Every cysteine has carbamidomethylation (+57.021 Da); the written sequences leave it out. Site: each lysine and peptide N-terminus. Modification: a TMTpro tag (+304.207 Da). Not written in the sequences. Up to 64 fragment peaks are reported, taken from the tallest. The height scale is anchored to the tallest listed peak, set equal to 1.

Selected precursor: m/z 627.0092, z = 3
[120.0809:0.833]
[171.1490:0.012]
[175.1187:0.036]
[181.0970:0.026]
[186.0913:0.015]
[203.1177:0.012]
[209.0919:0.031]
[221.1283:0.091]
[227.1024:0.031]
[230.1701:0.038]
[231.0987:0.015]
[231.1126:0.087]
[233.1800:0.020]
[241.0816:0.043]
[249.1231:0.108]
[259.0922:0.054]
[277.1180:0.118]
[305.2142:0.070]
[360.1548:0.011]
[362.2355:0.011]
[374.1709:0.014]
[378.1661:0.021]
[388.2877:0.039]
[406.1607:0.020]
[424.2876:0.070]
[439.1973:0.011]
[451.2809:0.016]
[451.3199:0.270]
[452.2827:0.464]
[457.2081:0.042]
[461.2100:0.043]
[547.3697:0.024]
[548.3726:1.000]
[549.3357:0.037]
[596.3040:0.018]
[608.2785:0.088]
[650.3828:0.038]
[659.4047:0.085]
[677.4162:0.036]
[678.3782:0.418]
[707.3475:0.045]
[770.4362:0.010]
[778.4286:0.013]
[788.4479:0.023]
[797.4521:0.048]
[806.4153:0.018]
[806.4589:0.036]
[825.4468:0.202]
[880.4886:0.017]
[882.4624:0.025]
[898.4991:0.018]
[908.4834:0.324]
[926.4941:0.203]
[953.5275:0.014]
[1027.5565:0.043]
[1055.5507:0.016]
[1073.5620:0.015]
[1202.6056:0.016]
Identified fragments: 548.3726 -> y2; 120.0809 -> imm. F; 452.2827 -> b1; 678.3782 -> b3; 908.4834 -> b5-H2O; 451.3199 -> y1; 926.4941 -> b5; 825.4468 -> b4; 277.1180 -> internal EF; 249.1231 -> internal FT; 221.1283 -> internal FT-CO; 231.1126 -> internal FT-H2O; 659.4047 -> y3-H2O; 305.2142 -> tag ion; 424.2876 -> a1; 259.0922 -> internal EE; 797.4521 -> a4; 241.0816 -> internal EE-H2O; 650.3828 -> a3; 549.3357 -> b2; 806.4589 -> y4; 677.4162 -> y3; 209.0919 -> internal PE-H2O; 227.1024 -> internal PE; 788.4479 -> y4-H2O; 378.1661 -> internal EFT; 406.1607 -> internal FEE; 898.4991 -> a5; 1202.6056 -> b7; 1055.5507 -> b6-H2O; 231.0987 -> internal EE-CO; 1073.5620 -> b6; 374.1709 -> internal PEF; 953.5275 -> y5; 360.1548 -> internal EFT-H2O
Likeliest peptide: FPEFTFEEPK (0.99)
Mods: only the fixed ones; Precursor error: -0.1 ppm; Matched intensity: 89%; Bonds covered: 9 of 9; Species: Python bivittatus; Observed mass: 1878.006 Da; Residues the ladder does not order: none

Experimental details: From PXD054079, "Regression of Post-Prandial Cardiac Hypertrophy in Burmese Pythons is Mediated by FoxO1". In terms of species, the sample is from Python bivittatus. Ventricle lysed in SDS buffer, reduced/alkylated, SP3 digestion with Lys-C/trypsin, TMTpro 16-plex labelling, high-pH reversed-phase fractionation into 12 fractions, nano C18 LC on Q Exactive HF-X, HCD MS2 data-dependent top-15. The sample: material: heart ventricle tissue; mixed: pooled feeding timepoints (TMT multiplex). Proteins were subjected to digestion with trypsin. Source instrument: Q Exactive HF-X. Where isotope peaks gave a fragment's charge, it was converted to its singly charged m/z.